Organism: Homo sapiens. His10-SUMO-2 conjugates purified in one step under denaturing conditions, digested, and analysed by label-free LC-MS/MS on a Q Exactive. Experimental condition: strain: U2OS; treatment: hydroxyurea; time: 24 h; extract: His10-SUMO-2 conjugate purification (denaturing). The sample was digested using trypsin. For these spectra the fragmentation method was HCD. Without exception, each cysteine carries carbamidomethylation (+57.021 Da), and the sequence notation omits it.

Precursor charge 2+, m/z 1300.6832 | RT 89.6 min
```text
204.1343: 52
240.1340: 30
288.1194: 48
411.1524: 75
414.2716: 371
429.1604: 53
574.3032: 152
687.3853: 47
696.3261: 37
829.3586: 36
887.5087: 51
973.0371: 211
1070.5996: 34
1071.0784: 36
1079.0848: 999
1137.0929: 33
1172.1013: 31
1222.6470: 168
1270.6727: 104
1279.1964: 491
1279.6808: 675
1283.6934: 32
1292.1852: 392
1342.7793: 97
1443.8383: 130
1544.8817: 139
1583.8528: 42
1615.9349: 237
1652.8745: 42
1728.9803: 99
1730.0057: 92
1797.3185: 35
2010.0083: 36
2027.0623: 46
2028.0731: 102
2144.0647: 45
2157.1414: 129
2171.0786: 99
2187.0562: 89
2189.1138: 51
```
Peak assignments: 204.1343 is y2; 240.1340 is b2-H2O; 288.1194 is internal TAD; 414.2716 is y4; 429.1604 is internal PDSE; 574.3032 is y5; 687.3853 is y6; 887.5087 is y8; 973.0371 is y18²⁺; 1079.0848 is y20²⁺; 1172.1013 is y22²⁺; 1222.6470 is y23²⁺; 1292.1852 is prec-NH3²⁺; 1342.7793 is y12; 1443.8383 is y13; 1544.8817 is y14; 1615.9349 is y15; 1728.9803 is y16; 2010.0083 is b19-NH3; 2027.0623 is b19; 2028.0731 is b19 M+1; 2157.1414 is y20; 2187.0562 is b20
What it could be:
1) [+43.0058]-LTADPDSEIATTSLRVSLLCPLGK | confident
Formula: C111H190N30O39S | Theoretical neutral mass: 2599.3527 Da | Share of listed intensity explained: 65% | Protein's organism: Homo sapiens | Neutral mass: 2599.352 Da